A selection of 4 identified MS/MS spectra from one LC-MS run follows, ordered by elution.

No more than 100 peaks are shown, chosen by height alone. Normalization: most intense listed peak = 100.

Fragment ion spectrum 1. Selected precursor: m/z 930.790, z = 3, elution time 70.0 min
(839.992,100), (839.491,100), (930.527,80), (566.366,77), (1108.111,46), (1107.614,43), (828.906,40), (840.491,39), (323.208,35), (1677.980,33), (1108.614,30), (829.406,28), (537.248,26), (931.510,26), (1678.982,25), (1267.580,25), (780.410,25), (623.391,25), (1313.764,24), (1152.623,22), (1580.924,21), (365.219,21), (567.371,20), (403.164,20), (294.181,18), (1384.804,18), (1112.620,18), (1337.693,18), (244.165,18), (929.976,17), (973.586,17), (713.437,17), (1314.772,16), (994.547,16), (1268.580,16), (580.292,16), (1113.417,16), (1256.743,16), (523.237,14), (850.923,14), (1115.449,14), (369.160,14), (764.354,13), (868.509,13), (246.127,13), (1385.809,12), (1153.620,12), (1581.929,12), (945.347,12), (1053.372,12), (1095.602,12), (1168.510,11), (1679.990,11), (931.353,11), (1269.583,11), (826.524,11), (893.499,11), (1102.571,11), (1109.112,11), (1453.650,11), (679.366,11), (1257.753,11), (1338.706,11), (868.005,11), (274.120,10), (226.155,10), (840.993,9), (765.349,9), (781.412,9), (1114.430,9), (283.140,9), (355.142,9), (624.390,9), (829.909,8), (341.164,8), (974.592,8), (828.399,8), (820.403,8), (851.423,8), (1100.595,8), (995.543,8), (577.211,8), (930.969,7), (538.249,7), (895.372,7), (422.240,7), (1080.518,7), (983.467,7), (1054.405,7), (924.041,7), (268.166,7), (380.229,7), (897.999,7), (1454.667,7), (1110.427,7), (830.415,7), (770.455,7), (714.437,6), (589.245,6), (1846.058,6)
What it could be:
- (+42.01)-C(+57.02)VEC(+57.02)PPC(+57.02)PAPPVAGPSVFLFPPKPK (probable)
Explained intensity: 47% | Taxon: Homo sapiens
Ion assignments: y2 (244.165); y5 (566.366); y6 (713.437); y7 (826.524); y8 (973.586); y11 (1256.743); y12 (1313.764); y13 (1384.804); y15 (1580.924); y16 (1677.980); y16++ (839.491); y18 (1846.058); y21++ (1100.595); b9 (1113.417); y2-H2O (226.155); y19-H2O++ (994.547); a2 (274.120); a3 (403.164); int PVA (268.166); int PPV (294.181); int PPK (323.208); int C(+57.02)PP (355.142); int APPV (365.219); int PPVAG (422.240); int PPC(+57.02)PA (523.237); y5 13C (567.371); y6 13C (714.437); y16++ 13C (839.992); y16++ 13C2 (840.491); y16++ 13C3 (840.993); y8 13C (974.592); b9 13C (1114.430); y11 13C (1257.753); y12 13C (1314.772); y13 13C (1385.809); y15 13C (1581.929); y16 13C (1678.982); y16 13C2 (1679.990)

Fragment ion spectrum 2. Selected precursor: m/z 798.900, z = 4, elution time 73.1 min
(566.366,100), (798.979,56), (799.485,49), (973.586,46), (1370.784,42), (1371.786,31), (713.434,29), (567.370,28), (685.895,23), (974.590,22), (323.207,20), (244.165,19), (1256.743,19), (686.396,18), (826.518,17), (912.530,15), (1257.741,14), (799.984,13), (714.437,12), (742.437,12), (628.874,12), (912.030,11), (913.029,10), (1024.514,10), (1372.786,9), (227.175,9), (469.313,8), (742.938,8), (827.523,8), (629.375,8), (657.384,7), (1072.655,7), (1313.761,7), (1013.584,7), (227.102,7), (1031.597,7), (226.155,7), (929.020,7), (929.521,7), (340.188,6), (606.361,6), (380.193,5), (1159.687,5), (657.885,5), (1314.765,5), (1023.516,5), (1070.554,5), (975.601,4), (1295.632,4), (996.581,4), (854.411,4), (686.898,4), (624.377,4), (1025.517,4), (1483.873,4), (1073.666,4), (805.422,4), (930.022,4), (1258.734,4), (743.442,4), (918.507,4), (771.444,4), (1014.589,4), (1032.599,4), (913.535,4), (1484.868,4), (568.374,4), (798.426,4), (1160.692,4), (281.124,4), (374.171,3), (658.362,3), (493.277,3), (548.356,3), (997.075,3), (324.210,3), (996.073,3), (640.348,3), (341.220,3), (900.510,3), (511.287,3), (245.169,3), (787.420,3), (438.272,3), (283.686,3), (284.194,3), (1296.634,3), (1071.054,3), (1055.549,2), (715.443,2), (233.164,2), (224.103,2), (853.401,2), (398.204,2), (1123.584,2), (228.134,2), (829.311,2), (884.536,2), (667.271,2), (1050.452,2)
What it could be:
- RKC(+57.02)C(+57.02)VEC(+57.02)PPC(+57.02)PAPPVAGPSVFLFPPKPK (probable)
Explained intensity: 49% | Taxon: Homo sapiens
Ion assignments: y2 (244.165); y4 (469.313); y5 (566.366); y5++ (283.686); y6 (713.434); y7 (826.518); y8 (973.586); y9 (1072.655); y10 (1159.687); y11 (1256.743); y11++ (628.874); y12 (1313.761); y12++ (657.384); y14 (1483.873); y14++ (742.437); y22+++ (787.420); y2-H2O (226.155); int VAG (228.134); int PPK (323.207); y2 13C (245.169); int PPK 13C (324.210); y5 13C (567.370); y5 13C2 (568.374); y11++ 13C (629.375); y12++ 13C (657.885); y6 13C (714.437); y6 13C2 (715.443); y14++ 13C (742.938); y14++ 13C2 (743.442); y7 13C (827.523); y8 13C (974.590); y8 13C2 (975.601); y9 13C (1073.666); y10 13C (1160.692); y11 13C (1257.741); y11 13C2 (1258.734); y12 13C (1314.765); y14 13C (1484.868)

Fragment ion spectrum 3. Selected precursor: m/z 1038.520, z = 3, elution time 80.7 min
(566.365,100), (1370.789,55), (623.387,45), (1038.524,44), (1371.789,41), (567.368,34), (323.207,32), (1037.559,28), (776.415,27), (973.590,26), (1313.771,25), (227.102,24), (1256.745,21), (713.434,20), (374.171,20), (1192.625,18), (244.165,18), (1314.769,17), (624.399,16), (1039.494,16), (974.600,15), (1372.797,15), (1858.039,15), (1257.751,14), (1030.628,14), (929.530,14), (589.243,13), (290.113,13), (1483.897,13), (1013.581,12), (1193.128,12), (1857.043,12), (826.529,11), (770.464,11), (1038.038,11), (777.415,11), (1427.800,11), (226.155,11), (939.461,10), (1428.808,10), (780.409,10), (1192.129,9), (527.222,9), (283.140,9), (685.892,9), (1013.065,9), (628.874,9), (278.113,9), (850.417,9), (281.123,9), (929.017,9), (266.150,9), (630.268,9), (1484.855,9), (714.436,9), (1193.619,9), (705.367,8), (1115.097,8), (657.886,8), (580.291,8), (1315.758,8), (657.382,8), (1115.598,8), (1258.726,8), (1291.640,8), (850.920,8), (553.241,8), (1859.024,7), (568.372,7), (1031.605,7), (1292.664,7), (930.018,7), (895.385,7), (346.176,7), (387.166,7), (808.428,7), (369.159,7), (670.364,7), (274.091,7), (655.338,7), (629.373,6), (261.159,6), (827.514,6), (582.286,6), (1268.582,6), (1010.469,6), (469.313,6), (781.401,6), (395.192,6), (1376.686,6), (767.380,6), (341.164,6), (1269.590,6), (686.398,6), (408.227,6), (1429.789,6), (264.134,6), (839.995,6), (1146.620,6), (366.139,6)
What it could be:
- (+42.01)-KYGPPC(+57.02)PSC(+57.02)PAPEFLGGPSVFLFPPKPK (probable)
Explained intensity: 51% | Taxon: Homo sapiens
Ion assignments: y2 (244.165); y4 (469.313); y5 (566.365); y6 (713.434); y7 (826.529); y8 (973.590); y11 (1256.745); y11++ (628.874); y12 (1313.771); y12++ (657.382); y13 (1370.789); y13++ (685.892); y14 (1483.897); y17 (1857.043); y17++ (929.017); y19++ (1013.065); y2-H2O (226.155); b3-NH3 (374.171); parent+++ (1038.524); int PAP (266.150); int PPK (323.207); int PAPE (395.192); int FLF (408.227); y5 13C (567.368); y5 13C2 (568.372); y11++ 13C (629.373); y12++ 13C (657.886); y13++ 13C (686.398); y6 13C (714.436); y8 13C (974.600); y11 13C (1257.751); y12 13C (1314.769); y13 13C (1371.789); y13 13C2 (1372.797); y17 13C (1858.039)

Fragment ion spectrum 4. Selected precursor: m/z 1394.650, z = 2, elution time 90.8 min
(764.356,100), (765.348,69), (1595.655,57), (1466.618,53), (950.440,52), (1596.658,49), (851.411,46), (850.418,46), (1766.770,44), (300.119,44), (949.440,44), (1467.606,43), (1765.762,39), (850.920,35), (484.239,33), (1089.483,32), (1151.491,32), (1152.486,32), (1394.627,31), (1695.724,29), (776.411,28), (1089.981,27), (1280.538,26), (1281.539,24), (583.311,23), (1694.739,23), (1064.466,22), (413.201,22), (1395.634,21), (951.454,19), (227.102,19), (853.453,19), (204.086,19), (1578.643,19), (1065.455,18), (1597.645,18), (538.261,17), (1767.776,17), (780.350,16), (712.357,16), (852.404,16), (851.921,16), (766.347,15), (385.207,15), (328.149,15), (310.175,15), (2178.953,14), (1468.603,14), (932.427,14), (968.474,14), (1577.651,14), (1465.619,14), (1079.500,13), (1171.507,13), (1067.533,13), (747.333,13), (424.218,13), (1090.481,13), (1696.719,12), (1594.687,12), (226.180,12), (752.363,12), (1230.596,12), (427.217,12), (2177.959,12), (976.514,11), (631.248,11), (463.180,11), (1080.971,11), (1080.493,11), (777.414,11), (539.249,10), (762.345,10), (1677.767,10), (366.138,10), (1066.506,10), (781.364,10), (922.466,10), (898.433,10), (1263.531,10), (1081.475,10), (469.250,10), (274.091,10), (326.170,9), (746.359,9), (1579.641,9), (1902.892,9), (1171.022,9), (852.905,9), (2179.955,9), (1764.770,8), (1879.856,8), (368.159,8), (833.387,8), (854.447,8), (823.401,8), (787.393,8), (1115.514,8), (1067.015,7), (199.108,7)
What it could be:
- VKGFYPSDISVEWESN(+0.98)GQPENNYK (probable)
Explained intensity: 35% | Taxon: Homo sapiens
Ion assignments: y2 (310.175); y3 (424.218); y4 (538.261); y6 (764.356); y8 (949.440); y9 (1064.466); y10 (1151.491); y11 (1280.538); y12 (1466.618); y13 (1595.655); y14 (1694.739); y6-NH3 (747.333); y13-H2O (1577.651); y13-NH3 (1578.643); int PSD (300.119); int GFY (368.159); int PSDI (413.201); int YPSD (463.180); y8 13C (950.440); y10 13C (1152.486); y11 13C (1281.539); y13-NH3 13C (1579.641); y13 13C (1596.658)

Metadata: The analysed material came from Homo sapiens. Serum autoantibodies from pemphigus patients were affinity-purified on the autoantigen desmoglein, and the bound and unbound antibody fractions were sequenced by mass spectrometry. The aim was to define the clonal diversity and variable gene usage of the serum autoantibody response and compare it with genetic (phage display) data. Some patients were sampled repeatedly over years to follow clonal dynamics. Sample details: material: serum antibodies; clinical group: pemphigus; extract: desmoglein affinity-purified (bound) fraction; method: LC-MS/MS, Q Exactive Plus. The method of fragmentation was HCD.